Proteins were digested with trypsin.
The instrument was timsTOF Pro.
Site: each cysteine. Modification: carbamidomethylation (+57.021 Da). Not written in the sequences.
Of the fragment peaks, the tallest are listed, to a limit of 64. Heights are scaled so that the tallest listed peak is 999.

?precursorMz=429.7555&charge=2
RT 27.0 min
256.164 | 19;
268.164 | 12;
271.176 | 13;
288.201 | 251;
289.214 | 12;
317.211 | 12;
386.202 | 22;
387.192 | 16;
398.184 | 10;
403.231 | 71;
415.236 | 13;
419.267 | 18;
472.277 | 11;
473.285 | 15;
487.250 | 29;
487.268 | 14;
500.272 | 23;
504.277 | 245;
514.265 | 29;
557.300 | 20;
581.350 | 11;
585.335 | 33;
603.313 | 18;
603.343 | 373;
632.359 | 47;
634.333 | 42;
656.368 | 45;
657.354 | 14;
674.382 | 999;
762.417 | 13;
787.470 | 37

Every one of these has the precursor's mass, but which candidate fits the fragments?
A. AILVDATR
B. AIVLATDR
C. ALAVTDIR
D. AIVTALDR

C

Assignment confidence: 99%
What each peak is: 288.201: y2, 403.231: y3, 504.277: y4, 603.343: y5, 674.382: y6, 787.470: y7, 256.164: b3, 271.176: y2-17, 386.202: y3-17, 487.250: y4-17, 585.335: y5-18, 656.368: y6-18, 657.354: y6-17